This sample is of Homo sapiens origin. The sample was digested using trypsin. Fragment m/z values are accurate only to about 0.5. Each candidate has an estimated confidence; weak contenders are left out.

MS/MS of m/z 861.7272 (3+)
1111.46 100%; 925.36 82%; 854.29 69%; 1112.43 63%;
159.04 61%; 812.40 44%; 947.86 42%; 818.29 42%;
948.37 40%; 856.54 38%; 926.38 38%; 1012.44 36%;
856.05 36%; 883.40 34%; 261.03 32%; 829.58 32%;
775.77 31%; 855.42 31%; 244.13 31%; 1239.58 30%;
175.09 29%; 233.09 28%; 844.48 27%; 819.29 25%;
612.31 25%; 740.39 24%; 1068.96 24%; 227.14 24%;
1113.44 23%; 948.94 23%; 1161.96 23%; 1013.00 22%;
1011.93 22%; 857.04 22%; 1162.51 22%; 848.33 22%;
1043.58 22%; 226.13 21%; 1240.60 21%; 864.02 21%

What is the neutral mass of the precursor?
Take the m/z, subtract 1.00728, multiply what remains by 3, and you get 2582.160 Da.

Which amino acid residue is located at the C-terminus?
That is arginine (R).

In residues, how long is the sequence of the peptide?
It has 21 residues.

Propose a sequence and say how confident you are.
#1 MEWNKEAAANAQKWANQC(+57.02)NYR (confident, 99%)

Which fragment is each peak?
[(175.09, "y(1)"), (612.31, "y(4)"), (740.39, "y(5)"), (854.29, "y(6)"), (925.36, "y(7)"), (1111.46, "y(8)"), (1239.58, "y(9)"), (812.40, "y(13) 2+"), (848.33, "y(14) 2+"), (883.40, "y(15) 2+"), (947.86, "y(16) 2+"), (1012.44, "y(17) 2+"), (1068.96, "y(18) 2+"), (1161.96, "y(19) 2+"), (261.03, "b(2)"), (818.29, "b(6)"), (856.54, "b(15)-H2O 2+"), (233.09, "a(2)"), (856.05, "parent-H2O 3+"), (159.04, "imm W"), (819.29, "b(6) iso1"), (855.42, "y(6) iso1"), (926.38, "y(7) iso1"), (1112.43, "y(8) iso1"), (1240.60, "y(9) iso1")]